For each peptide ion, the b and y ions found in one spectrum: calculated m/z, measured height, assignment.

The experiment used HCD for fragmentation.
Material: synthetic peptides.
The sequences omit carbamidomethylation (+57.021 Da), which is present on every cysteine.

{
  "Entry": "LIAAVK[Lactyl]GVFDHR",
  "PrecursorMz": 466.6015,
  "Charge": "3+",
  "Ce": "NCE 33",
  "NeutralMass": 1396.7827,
  "peaks": [[175.119,53,"y1"],[227.175,29,"b2"],[312.178,100,"y2"],[427.205,7,"y3"],[465.743,24,"y7^2"],[515.277,15,"y8^2"],[574.273,21,"y4"],[673.342,12,"y5"],[730.363,91,"y6"],[930.479,45,"y7"],[1029.548,9,"y8"]]
}

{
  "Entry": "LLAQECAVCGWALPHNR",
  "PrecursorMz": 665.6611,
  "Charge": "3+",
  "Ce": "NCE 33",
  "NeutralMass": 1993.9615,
  "peaks": [[175.119,20,"y1"],[213.614,2,"y3^2"],[227.175,22,"b2"],[262.140,10,"y4^2"],[289.162,6,"y2"],[298.213,5,"b3"],[426.221,3,"y3"],[523.274,100,"y4"],[555.767,3,"y9^2"],[636.358,22,"y5"],[707.395,32,"y6"],[785.356,3,"y13^2"],[786.381,4,"b7"],[884.904,4,"y15^2"],[893.474,8,"y7"],[950.495,24,"y8"],[1045.480,7,"b9"],[1102.502,3,"b10"],[1110.526,34,"y9"],[1209.595,9,"y10"],[1280.632,6,"y11"],[1440.662,6,"y12"],[1569.705,3,"y13"]]
}

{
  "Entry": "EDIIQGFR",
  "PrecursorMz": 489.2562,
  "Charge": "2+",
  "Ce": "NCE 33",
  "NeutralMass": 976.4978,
  "peaks": [[175.119,16,"y1"],[245.077,39,"b2"],[254.137,1,"y4^2"],[310.679,3,"y5^2"],[322.187,5,"y2"],[358.161,11,"b3"],[379.209,62,"y3"],[471.245,1,"b4"],[507.267,100,"y4"],[620.352,75,"y5"],[733.436,22,"y6"],[848.462,8,"y7"]]
}

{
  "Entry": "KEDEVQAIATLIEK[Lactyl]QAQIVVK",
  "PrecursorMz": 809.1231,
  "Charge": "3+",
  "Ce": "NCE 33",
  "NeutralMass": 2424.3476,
  "peaks": [[147.113,100,"y1"],[173.128,61,"y3^2"],[246.181,37,"y2"],[258.145,71,"b2"],[345.250,20,"y3"],[458.334,20,"y4"],[493.306,13,"y8^2"],[586.392,15,"y5"],[657.429,43,"y6"],[729.341,31,"b6"],[785.488,35,"y7"],[800.378,43,"b7"],[913.463,44,"b8"],[984.500,19,"b9"],[984.518,19,"b17^2"],[985.604,27,"y8"],[1085.547,19,"b10"],[1114.647,38,"y9"],[1198.631,26,"b11"],[1227.731,29,"y10"]]
}

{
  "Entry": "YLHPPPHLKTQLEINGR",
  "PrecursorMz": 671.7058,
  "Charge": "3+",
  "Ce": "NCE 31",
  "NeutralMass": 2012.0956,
  "peaks": [[175.119,22,"y1"],[230.137,7,"y4^2"],[232.140,44,"y2"],[256.137,3,"b4^2"],[277.155,6,"b2"],[294.659,6,"y5^2"],[346.183,68,"y3"],[414.214,48,"b3"],[459.267,100,"y4"],[478.261,21,"b8^2"],[586.343,9,"y10^2"],[588.310,90,"y5"],[656.862,1,"b11^2"],[701.394,59,"y6"],[703.399,3,"y12^2"],[751.926,5,"y13^2"],[829.453,24,"y7"],[842.431,9,"b7"],[925.523,1,"y16^2"],[930.500,55,"y8"]]
}

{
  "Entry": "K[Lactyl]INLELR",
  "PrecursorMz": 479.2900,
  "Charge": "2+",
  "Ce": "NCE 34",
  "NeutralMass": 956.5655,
  "peaks": [[175.119,30,"y1"],[288.203,20,"y2"],[314.207,5,"b2"],[417.246,15,"y3"],[428.250,5,"b3"],[530.330,11,"y4"],[644.373,100,"y5"],[757.457,33,"y6"]]
}

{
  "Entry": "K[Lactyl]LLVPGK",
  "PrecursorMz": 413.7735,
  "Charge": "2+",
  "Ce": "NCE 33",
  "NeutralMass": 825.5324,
  "peaks": [[147.113,16,"y1"],[204.134,17,"y2"],[301.187,100,"y3"],[314.207,18,"b2"],[400.255,8,"y4"],[427.292,20,"b3"],[513.340,4,"y5"],[526.360,2,"b4"],[626.424,3,"y6"]]
}